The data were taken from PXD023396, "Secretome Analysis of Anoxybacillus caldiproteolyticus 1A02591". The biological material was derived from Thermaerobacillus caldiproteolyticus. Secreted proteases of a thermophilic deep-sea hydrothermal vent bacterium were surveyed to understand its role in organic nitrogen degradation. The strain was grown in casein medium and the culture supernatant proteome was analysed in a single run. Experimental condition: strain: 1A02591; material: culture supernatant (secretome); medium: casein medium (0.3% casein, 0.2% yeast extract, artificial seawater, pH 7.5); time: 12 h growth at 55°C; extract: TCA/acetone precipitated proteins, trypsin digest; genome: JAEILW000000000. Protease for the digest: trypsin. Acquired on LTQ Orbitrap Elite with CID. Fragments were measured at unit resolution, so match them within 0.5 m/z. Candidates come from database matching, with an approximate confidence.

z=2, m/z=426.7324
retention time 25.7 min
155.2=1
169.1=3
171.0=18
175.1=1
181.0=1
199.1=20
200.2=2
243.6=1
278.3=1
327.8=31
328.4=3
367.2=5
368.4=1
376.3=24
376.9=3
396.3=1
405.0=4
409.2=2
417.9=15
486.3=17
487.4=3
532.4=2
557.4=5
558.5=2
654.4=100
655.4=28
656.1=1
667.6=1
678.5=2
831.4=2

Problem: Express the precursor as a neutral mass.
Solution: Neutral mass: 851.450 Da; formula: (m/z − 1.00728) × 2.

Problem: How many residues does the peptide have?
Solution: Residue count: 8.

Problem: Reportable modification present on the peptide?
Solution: No, there is none to report.

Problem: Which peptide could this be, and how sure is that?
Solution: TPPAPVDR (secure, 99%)

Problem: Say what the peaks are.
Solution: 175.1 -> y1, 486.3 -> y4, 557.4 -> y5, 654.4 -> y6, 327.8 -> y6++, 376.3 -> y7++, 199.1 -> b2, 367.2 -> b4, 171.0 -> a2, 417.9 -> parent-H2O++, 368.4 -> b4 13C, 487.4 -> y4 13C, 558.5 -> y5 13C, 655.4 -> y6 13C

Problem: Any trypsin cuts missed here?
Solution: Missed sites: 0.

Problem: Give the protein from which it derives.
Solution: Glutamine synthetase (HNR31_003263, A0A7W0C079), residues 363 to 370.